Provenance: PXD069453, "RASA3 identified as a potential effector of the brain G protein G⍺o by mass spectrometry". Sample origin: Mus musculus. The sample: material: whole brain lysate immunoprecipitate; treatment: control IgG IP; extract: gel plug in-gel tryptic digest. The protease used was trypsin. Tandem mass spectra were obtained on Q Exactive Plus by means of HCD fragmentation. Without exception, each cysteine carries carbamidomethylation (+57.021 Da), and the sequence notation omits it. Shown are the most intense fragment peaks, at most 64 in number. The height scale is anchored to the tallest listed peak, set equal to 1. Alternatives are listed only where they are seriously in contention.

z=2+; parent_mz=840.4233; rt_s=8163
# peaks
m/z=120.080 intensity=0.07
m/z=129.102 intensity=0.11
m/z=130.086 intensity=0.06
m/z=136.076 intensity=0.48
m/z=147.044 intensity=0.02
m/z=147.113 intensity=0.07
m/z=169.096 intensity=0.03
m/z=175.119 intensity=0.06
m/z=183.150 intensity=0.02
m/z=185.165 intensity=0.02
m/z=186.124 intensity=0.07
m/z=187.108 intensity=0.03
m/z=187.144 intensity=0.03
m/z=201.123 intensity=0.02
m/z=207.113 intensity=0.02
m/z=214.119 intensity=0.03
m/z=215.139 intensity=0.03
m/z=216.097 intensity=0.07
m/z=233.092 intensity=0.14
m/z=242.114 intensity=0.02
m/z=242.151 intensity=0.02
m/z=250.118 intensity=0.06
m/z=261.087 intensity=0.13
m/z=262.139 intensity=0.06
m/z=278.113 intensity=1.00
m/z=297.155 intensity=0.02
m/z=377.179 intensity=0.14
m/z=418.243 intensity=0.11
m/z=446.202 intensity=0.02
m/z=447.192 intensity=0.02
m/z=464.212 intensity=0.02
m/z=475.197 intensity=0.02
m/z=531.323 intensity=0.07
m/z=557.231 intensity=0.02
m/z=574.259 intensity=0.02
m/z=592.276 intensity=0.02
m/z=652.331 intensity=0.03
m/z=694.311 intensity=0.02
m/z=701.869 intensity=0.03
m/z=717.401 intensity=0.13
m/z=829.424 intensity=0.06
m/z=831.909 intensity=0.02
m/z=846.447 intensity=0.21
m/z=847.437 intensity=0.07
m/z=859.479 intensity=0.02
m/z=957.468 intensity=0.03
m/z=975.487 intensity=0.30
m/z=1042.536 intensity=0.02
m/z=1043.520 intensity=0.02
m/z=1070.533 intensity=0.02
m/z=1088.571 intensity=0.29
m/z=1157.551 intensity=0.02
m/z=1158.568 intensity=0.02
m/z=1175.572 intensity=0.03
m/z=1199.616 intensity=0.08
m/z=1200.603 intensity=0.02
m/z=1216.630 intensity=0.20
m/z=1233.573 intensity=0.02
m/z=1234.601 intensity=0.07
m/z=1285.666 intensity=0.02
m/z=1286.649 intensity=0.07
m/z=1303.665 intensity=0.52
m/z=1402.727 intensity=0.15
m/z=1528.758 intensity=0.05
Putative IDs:
- YNVSQLEEWLRDK [confident]
PTMs: none | Elemental formula: C75H114N20O24 | Calculated monoisotopic mass: 1678.8315 Da | Precursor mass error: +0.3 ppm | Share of listed intensity explained: 83% | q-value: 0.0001 | Source protein: Unconventional myosin-Va (Myo5a, Q99104) | Organism: Mus musculus | Residues the ladder does not order: Y1-N2
Annotated peaks:
129.102 → y1-H2O
130.086 → y1-NH3
136.076 → imm. Y
147.113 → y1
169.096 → int VS-H2O
186.124 → int NV-CO
187.108 → int VS
214.119 → int NV
216.097 → int SQ
242.151 → int QL
250.118 → a2
261.087 → b2-NH3
262.139 → y2
278.113 → b2
377.179 → b3
418.243 → y3
446.202 → b4-H2O
447.192 → b4-NH3
464.212 → b4
531.323 → y4
574.259 → b5-H2O
592.276 → b5
652.331 → y10 2+
701.869 → y11 2+
717.401 → y5
829.424 → y6-NH3
831.909 → precursor-NH3 2+
846.447 → y6
957.468 → y7-H2O
975.487 → y7
1088.571 → y8
1199.616 → y9-NH3
1216.630 → y9
1303.665 → y10
1402.727 → y11